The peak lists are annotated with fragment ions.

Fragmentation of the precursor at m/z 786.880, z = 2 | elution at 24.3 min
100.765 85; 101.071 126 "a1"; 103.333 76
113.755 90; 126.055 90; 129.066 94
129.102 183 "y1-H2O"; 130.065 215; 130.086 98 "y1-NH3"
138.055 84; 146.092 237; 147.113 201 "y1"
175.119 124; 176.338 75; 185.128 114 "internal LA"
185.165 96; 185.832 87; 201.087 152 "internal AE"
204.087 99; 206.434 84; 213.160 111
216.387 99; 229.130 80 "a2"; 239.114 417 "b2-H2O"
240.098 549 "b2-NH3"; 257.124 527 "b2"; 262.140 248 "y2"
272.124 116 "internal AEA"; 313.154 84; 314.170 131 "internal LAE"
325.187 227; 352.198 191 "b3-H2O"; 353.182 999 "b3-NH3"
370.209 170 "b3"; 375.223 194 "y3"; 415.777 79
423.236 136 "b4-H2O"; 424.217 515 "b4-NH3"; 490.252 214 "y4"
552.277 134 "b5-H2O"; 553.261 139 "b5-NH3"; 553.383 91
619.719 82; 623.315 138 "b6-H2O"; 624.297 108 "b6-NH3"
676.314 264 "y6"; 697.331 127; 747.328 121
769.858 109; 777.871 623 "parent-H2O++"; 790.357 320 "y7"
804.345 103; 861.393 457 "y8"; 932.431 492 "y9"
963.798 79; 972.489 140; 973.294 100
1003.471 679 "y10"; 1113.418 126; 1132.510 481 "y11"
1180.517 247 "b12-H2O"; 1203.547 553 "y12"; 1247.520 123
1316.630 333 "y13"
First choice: QQLAEAAANGEDIDK (confidence 99%)
Modified residues: none
Monoisotopic mass: 1571.7427 Da
Share of listed intensity explained: 76%
Cleavages seen: 12 of 14
Protein match: Biotin-dependent acetyl-/propionyl-coenzyme A carboxylase beta5 subunit (accD5, P9WQH7)
Species: Mycobacterium tuberculosis
Observed mass: 1571.745 Da
Residues whose order the peaks leave open: G10-E11

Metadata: Species listed for the study: Homo sapiens and Mycobacterium tuberculosis H37Rv. The sample: material: exhaled breath condensate; extract: total protein, trypsin digest. Peptides were produced with trypsin as the protease. Measurements were performed with Q Exactive HF-X as the instrument.